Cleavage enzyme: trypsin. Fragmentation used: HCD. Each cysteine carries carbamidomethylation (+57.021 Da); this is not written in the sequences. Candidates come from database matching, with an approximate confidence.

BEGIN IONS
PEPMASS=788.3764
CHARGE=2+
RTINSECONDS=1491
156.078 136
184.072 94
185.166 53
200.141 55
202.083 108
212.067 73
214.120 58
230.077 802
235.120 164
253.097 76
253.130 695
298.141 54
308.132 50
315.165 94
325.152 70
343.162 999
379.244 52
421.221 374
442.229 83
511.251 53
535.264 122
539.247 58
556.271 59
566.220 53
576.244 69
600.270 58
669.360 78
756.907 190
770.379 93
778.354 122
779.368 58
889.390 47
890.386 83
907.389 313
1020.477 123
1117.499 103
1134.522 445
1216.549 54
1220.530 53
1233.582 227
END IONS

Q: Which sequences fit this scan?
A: NDIVNIENENPAPH
Reliability: 0.99

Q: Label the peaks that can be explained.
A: y1 156.08, a2 202.08, b2-H2O 212.07, internal VN 214.12, b2 230.08, y2-H2O 235.12, y2 253.13, a3 315.17, b3-H2O 325.15, b3 343.16, y4 421.22, b4 442.23, y5 535.26, b5-NH3 539.25, b5 556.27, b6 669.36, y7 778.35, precursor-H2O^2 779.37, y8-H2O 889.39, y8 907.39, y9 1020.48, y10-NH3 1117.50, y10 1134.52, y11-NH3 1216.55, y11 1233.58